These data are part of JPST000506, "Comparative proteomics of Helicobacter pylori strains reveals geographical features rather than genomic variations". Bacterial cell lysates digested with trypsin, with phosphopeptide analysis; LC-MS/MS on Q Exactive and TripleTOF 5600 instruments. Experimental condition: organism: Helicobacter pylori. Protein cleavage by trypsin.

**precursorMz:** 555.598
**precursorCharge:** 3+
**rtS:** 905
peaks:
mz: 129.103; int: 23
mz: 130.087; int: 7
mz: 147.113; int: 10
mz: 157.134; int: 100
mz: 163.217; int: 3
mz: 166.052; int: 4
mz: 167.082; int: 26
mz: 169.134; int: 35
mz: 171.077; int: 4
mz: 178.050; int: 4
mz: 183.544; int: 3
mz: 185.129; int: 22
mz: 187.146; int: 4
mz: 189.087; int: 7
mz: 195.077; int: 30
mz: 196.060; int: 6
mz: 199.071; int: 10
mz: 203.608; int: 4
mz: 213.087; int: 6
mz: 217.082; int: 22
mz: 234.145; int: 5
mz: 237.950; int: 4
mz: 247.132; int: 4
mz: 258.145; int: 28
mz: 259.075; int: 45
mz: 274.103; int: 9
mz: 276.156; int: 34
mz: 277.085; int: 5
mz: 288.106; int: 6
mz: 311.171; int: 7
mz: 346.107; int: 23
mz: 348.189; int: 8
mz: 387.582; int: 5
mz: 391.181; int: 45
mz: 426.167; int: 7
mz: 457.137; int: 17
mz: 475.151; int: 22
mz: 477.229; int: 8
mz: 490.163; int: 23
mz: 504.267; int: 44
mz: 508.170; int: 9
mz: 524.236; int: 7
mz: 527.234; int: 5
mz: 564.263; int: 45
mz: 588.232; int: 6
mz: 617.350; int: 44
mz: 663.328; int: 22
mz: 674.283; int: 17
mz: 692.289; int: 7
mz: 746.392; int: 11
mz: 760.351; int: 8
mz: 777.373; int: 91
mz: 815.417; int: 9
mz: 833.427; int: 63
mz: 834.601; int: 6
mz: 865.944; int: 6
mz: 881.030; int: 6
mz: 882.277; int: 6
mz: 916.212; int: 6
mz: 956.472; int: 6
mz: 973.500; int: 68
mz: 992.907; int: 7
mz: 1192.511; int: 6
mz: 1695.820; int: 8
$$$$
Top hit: ALSGESM[Oxidation]PVNVSENSK, probability 99%
PTMs: oxidation on M7 | Chemical formula: C67H113N19O28S | Theoretical neutral mass: 1663.7723 Da | Bonds covered: 9 of 15 | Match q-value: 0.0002 | Protein: Cadmium, zinc and cobalt-transporting ATPase (cadA, Q59465) | Taxon: Helicobacter pylori | Precursor neutral mass: 1663.772 Da | Order not shown by the fragments: A1-L2, S3-M7, P8-V9
Annotation:
y1 +K: 147.11
y2 +S: 234.15
y3 +N: 348.19
y4 +E: 477.23
y5 +S: 564.26
y6 +V: 663.33
y7 +N: 777.37
y9 +PV: 973.50
b2 +AL: 185.13
b7: 692.29
y1-H2O: 129.10
y1-NH3: 130.09
y7-NH3: 760.35
y9-NH3: 956.47
b4-H2O: 311.17
b7-H2O: 674.28
a2: 157.13
internal-LSG: 258.15
internal-SGE: 274.10